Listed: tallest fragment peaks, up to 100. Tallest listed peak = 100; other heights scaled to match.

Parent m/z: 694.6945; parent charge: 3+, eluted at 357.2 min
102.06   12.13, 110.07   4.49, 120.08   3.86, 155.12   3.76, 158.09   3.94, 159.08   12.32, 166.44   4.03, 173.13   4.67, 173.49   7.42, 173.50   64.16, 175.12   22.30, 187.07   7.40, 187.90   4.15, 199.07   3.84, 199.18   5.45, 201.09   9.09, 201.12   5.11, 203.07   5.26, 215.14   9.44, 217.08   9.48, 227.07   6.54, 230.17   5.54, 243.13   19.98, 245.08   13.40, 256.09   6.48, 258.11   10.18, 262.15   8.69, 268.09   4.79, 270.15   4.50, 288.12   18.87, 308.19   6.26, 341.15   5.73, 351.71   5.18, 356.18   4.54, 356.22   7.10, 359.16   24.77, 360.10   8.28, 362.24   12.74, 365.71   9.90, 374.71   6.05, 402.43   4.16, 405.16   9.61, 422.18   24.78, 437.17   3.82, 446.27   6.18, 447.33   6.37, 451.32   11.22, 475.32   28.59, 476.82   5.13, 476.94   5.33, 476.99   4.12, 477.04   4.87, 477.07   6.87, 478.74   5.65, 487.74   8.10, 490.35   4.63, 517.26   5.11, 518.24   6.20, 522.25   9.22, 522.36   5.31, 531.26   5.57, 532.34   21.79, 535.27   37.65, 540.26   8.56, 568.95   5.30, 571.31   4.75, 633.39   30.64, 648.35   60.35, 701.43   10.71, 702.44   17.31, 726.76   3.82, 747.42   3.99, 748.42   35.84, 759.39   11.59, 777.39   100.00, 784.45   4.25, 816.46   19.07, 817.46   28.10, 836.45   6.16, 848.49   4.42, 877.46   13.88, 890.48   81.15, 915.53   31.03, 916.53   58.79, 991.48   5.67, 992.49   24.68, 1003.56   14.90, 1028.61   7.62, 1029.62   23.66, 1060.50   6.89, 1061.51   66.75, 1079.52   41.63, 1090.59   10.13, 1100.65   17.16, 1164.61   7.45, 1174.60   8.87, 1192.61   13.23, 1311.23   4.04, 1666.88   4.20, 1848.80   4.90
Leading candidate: (+304.21)-GLGTDEDSLIEIIC(+57.02)SR
Estimated confidence: high
Close rivals: n/a
Modifications: a TMTpro tag on the N-terminus and carbamidomethylation on C14; Formula: C81[13C]7H149N21[15N]2O32S; Error: -0.9 ppm; Share of listed intensity explained: 58%; Bonds covered: 15 of 15
Peak identities: 102.06 (immonium E) | 158.09 (y1-NH3) | 159.08 (internal GT) | 173.13 (internal SL-CO) | 175.12 (y1) | 199.07 (internal TD-H2O) | 201.12 (internal SL) | 203.07 (internal DS) | 215.14 (internal IE-CO) | 217.08 (internal TD) | 227.07 (internal DE-H2O) | 243.13 (internal IE) | 245.08 (internal DE) | 262.15 (y2) | 356.22 (internal LIE) | 360.10 (internal DED) | 362.24 (b1) | 405.16 (y3-NH3) | 422.18 (y3) | 447.33 (a2) | 475.32 (b2) | 517.26 (y4-H2O) | 518.24 (y4-NH3) | 532.34 (b3) | 535.27 (y4) | 633.39 (b4) | 648.35 (y5) | 748.42 (b5) | 759.39 (y6-H2O) | 777.39 (y6) | 877.46 (b6) | 890.48 (y7) | 992.49 (b7) | 1003.56 (y8) | 1061.51 (b8-H2O) | 1079.52 (b8) | 1090.59 (y9) | 1164.61 (a9) | 1174.60 (b9-H2O) | 1192.61 (b9)

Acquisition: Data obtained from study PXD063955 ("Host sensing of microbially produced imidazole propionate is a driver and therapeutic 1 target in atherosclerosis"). The analysed material came from Mus musculus. Proteolysis was carried out with trypsin. The peptide ions were fragmented by HCD; the mass spectrometer was Orbitrap Fusion.